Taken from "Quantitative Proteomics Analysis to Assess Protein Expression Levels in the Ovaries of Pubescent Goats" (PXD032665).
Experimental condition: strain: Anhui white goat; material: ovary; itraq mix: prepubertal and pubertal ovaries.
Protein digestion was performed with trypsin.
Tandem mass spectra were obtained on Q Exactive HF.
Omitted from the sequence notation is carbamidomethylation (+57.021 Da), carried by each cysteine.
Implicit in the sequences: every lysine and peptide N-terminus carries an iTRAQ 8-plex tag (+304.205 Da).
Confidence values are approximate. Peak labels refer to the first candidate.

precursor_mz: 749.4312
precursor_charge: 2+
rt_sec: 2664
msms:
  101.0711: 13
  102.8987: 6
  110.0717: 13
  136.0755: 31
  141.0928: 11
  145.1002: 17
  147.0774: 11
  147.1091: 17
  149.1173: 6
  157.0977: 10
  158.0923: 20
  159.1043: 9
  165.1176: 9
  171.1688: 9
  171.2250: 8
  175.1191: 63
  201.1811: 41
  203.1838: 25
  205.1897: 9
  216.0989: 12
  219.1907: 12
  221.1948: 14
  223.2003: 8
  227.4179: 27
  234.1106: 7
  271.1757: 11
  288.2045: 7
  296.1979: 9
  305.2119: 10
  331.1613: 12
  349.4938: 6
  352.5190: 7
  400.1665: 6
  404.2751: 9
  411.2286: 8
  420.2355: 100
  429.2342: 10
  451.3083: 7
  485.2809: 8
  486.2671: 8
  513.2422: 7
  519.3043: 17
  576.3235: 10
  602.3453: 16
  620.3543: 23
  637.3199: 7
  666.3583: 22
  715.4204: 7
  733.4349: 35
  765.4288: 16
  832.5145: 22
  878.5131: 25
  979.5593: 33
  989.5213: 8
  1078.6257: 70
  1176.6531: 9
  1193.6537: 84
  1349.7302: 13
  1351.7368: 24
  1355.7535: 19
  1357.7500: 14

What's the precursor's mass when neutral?
Neutral mass = 2 × (m/z − 1.00728) = 1496.848 Da.

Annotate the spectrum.
175.12 [y(1) +R] | 288.20 [y(2) +L] | 666.36 [y(5) +YSQ] | 765.43 [y(6) +V] | 878.51 [y(7) +L] | 979.56 [y(8) +T] | 1078.63 [y(9) +V] | 420.24 [b(1) +D] | 519.30 [b(2) +V] | 620.35 [b(3) +T] | 733.43 [b(4) +L] | 832.51 [b(5) +V] | 158.09 [y(1)-NH3] | 271.18 [y(2)-NH3] | 485.28 [y(4)-H2O] | 486.27 [y(4)-NH3] | 602.35 [b(3)-H2O] | 715.42 [b(4)-H2O] | 1193.65 [b(8)-NH3] | 216.10 [internal SQ] | 101.07 [immonium Q] | 136.08 [immonium Y] | 305.21 [intact tag]

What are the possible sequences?
DVTLVYSQLR (prob. 99%)

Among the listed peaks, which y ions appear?
y1, y2, y5, y6, y7, y8 and y9.

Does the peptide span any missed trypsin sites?
No missed cleavages.